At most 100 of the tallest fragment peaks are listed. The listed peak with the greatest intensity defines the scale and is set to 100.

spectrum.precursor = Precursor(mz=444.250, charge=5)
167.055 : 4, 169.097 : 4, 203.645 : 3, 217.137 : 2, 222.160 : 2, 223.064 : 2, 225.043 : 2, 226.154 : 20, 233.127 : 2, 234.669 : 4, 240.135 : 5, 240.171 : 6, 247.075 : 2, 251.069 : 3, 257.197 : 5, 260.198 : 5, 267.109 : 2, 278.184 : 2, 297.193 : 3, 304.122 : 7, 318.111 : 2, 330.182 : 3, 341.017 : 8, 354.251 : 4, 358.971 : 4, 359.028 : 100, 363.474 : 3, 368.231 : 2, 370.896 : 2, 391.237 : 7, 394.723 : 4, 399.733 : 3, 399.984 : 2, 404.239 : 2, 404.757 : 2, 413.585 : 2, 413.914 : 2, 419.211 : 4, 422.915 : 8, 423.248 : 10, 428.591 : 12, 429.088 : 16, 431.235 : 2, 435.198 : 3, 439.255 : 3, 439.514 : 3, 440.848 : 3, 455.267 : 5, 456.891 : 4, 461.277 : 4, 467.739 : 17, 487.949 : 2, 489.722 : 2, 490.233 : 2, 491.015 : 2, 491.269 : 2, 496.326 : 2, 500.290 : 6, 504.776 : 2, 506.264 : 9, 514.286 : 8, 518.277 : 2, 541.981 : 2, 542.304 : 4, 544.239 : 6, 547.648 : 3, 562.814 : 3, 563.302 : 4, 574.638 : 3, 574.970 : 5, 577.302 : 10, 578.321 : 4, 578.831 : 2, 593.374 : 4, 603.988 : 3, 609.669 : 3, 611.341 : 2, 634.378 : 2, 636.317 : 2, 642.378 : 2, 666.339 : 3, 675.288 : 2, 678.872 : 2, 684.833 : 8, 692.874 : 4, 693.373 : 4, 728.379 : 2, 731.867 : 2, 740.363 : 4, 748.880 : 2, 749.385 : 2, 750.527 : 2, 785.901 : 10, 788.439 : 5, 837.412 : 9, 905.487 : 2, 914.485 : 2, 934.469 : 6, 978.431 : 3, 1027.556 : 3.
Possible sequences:
1. KKPAAPKKPAEHPPYADMIK (prob. 0.99)
Monoisotopic mass: 2216.2140 Da | Share of listed intensity explained: 33% | Backbone bonds with an ion: 14 of 19 | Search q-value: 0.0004 | Order taken from the database: A10-H12, I19-K20
Fragment annotation: 260.198 [y2], 391.237 [y3], 506.264 [y4], 577.302 [y5], 740.363 [y6], 837.412 [y7], 419.211 [y7++], 934.469 [y8], 467.739 [y8++], 636.317 [y11++], 684.833 [y12++], 456.891 [y12+++], 748.880 [y13++], 574.638 [y15+++], 257.197 [b2], 354.251 [b3], 496.326 [b5], 593.374 [b6], 297.193 [b6++], 642.378 [b12++], 428.591 [b12+++], 547.648 [b15+++], 609.669 [b17+++], 240.171 [b2-NH3], 905.487 [b17-NH3++], 1027.556 [b19-NH3++], 440.848 [precursor-NH3^5], 240.135 [int. PAA], 318.111 [int. ADM], 368.231 [int. KPAA], 435.198 [int. PAEH], 544.239 [int. PPYAD], 574.970 [y15+++ iso1], 749.385 [y13++ iso1]

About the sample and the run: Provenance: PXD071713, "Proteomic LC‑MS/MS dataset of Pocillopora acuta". The sample analysed here came from Pocillopora acuta. The study asks which coral proteins change at the onset of metamorphosis, from swimming planula to the metamorphosis-committed settler (stage 4). Pools of larvae from distinct brooding Pocillopora acuta parent colonies were sampled at both stages to consider maternal carry-over effects. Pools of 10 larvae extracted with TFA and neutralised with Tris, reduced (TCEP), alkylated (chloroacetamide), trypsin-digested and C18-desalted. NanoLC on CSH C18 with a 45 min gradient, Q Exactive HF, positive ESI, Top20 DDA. The sample: material: whole larvae (pool of 10); time: planula larva. The peptides result from digestion with trypsin. Instrument: Q Exactive HF, HCD.